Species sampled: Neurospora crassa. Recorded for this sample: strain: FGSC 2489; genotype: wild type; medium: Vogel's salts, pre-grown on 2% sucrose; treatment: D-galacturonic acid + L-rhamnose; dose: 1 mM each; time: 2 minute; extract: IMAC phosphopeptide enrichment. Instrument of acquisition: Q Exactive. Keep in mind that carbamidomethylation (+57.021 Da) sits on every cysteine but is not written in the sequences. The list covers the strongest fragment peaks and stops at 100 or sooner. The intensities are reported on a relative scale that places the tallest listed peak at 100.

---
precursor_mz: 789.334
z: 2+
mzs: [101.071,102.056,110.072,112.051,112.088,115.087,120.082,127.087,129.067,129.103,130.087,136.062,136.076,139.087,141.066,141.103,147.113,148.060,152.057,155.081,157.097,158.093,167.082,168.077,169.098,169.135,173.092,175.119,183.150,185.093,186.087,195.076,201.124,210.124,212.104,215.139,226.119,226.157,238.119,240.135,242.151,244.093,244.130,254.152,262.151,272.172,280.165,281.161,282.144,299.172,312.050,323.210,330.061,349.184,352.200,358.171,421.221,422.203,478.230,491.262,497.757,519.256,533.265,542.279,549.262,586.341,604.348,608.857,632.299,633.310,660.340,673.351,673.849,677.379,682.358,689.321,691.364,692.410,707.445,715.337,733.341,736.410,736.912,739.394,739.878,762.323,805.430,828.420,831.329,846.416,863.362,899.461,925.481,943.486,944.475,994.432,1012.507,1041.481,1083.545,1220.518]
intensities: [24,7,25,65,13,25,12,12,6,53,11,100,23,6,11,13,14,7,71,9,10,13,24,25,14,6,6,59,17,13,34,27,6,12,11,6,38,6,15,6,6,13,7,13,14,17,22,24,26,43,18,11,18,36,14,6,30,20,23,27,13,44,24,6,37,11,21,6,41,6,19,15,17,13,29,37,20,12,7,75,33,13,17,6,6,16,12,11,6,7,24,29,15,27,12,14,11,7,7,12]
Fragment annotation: 101.071 -> a1 | 102.056 -> imm(E) | 112.088 -> imm(R-NH3) | 158.093 -> a2 | 168.077 -> b2-H2O | 175.119 -> y1 | 186.087 -> b2 | 242.151 -> internal-GLA | 262.151 -> y2 | 281.161 -> b3-H2O | 282.144 -> b3-NH3 | 299.172 -> b3 | 349.184 -> y3 | 352.200 -> b4-H2O | 478.230 -> y4 | 549.262 -> y5 | 632.299 -> y6-H3PO4 | 633.310 -> y6-H3PO4 iso1 | 831.329 -> y7 | 943.486 -> y9-H3PO4 | 944.475 -> y9-H3PO4 iso1
Candidate: QGLAS(ph)PITT(ph)AESSR
Est. probability: 0.85
Other contenders: QGLAS(ph)PIT(ph)TAESSR, 0.10
Elemental formula: C58H102N18O29P2 | Theoretical neutral mass: 1576.6535 Da | Explained intensity: 25% | Bond coverage: 8 of 13 | Order not shown by the fragments: Q1-G2, A4-I7, T8-T9